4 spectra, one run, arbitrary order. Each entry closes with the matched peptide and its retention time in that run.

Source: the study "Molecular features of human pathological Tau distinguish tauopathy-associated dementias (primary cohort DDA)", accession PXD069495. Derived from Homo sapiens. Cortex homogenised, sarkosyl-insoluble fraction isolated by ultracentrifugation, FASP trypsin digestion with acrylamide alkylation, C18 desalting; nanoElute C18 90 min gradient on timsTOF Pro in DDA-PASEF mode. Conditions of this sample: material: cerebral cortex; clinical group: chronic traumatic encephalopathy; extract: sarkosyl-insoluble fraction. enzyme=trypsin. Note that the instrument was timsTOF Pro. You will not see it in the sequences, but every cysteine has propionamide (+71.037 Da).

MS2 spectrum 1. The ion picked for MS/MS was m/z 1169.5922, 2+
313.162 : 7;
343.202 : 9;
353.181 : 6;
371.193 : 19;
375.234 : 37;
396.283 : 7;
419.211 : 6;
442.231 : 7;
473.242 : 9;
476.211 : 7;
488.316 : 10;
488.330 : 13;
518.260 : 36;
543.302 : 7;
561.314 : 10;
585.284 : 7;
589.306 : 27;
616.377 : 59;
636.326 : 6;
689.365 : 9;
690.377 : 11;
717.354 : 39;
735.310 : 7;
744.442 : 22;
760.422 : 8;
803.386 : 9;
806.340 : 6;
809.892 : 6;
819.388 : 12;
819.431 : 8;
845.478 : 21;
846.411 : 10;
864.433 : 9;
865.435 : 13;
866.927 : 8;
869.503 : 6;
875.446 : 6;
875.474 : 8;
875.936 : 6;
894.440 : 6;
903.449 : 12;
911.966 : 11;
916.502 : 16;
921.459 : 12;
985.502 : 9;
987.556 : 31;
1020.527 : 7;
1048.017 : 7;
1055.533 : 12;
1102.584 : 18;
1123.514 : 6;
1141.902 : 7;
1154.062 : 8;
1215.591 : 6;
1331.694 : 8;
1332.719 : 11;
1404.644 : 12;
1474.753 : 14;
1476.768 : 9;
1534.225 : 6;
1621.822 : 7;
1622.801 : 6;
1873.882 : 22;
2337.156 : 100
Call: EVAAFAQFGSDLDAATQQLLSR (secure)
Peak identities: b4-H2O = 353.18 | b4 = 371.19 | y3 = 375.23 | y4 = 488.32 | b5 = 518.26 | b6 = 589.31 | y5 = 616.38 | a7 = 689.37 | b7 = 717.35 | y6 = 744.44 | y7 = 845.48 | b8-H2O = 846.41 | b8 = 864.43 | y16-NH3 2+ = 866.93 | y16 2+ = 875.45 | b9-H2O = 903.45 | b9 = 921.46 | y9 = 987.56 | y20 2+ = 1055.53 | y10 = 1102.58 | b11 = 1123.51 | b14-H2O = 1404.64 | y14 = 1474.75 | y15 = 1621.82
tR = 99.7 min

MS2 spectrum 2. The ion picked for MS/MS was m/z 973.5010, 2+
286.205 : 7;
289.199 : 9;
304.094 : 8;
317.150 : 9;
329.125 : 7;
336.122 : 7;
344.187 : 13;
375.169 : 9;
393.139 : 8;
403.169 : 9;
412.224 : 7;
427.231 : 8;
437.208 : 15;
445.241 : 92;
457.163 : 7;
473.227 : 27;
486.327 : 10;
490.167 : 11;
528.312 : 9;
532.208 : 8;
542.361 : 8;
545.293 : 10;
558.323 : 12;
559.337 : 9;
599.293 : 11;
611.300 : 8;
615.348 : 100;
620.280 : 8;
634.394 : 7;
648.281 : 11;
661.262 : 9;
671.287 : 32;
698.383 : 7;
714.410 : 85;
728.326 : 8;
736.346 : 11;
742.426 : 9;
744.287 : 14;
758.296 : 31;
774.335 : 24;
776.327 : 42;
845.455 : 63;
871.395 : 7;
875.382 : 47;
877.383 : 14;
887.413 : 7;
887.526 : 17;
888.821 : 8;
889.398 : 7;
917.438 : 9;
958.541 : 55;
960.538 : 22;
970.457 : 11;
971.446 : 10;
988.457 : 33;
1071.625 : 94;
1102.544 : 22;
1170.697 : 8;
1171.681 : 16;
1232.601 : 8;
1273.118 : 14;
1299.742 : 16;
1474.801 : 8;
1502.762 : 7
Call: TIEECEVILMVGLPGSGK (secure)
Peak identities: internal EC = 304.09 | b3 = 344.19 | y5-H2O = 427.23 | y5 = 445.24 | b4 = 473.23 | internal ECEV = 532.21 | y6 = 558.32 | y7 = 615.35 | y8 = 714.41 | b6-H2O = 758.30 | b6 = 776.33 | y9 = 845.46 | b7 = 875.38 | y10 = 958.54 | b8-H2O = 970.46 | b8 = 988.46 | y11 = 1071.63 | y12 = 1170.70 | b10 = 1232.60 | y13 = 1299.74
tR = 88.4 min

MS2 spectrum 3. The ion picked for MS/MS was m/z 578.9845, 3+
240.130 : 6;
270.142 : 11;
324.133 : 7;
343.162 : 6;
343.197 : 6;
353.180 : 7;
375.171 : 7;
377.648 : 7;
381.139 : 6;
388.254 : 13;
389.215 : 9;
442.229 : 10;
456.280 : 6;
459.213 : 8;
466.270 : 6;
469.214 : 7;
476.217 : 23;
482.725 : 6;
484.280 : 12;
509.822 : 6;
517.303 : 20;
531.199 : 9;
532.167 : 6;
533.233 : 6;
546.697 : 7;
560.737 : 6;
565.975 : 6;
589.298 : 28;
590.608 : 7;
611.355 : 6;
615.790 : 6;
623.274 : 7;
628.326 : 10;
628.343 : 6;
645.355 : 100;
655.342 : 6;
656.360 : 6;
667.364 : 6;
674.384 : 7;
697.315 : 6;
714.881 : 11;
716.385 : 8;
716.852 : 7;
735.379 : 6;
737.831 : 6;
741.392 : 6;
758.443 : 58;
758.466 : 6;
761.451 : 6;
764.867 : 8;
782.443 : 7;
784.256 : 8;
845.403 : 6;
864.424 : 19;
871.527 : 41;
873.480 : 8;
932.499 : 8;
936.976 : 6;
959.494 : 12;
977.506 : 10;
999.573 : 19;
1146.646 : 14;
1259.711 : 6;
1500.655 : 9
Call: ITSCIFQLLQEAGIK (secure)
Peak identities: internal SCI = 375.17 | y4 = 388.25 | internal IFQ = 389.22 | internal LQEA = 442.23 | b4 = 476.22 | y5 = 517.30 | b5 = 589.30 | y6-NH3 = 628.33 | y6 = 645.36 | y7 = 758.44 | b7 = 864.42 | y8 = 871.53 | b8-H2O = 959.49 | b8 = 977.51 | y9 = 999.57 | y10 = 1146.65 | y11 = 1259.71
tR = 99.2 min

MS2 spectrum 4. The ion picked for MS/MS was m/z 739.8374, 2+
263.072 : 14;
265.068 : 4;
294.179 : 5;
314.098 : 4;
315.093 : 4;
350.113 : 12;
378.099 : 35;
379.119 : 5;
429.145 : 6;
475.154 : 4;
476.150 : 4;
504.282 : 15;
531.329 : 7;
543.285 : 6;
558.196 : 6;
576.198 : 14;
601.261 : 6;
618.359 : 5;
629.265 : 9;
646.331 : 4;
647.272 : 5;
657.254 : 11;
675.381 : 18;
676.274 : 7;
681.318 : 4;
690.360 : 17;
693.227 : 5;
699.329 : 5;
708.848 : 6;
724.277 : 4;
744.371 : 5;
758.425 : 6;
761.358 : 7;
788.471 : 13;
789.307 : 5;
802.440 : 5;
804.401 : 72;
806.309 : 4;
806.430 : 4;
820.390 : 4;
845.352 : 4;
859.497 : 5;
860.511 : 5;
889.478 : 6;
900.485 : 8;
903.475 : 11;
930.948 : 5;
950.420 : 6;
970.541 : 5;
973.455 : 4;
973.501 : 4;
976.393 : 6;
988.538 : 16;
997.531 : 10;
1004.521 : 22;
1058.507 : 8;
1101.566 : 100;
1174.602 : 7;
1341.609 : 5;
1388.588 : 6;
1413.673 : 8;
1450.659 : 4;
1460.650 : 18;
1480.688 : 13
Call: M[Oxidation]DDPTVNWSIER (secure)
Peak identities: b2 = 263.07 | b3-CH4SO = 314.10 | b3 = 378.10 | b4 = 475.15 | y4 = 504.28 | b5-H2O = 558.20 | b5 = 576.20 | b6-H2O = 657.25 | y5 = 690.36 | b7 = 789.31 | y6 = 804.40 | y7 = 903.48 | y8 = 1004.52 | y9 = 1101.57
tR = 52.8 min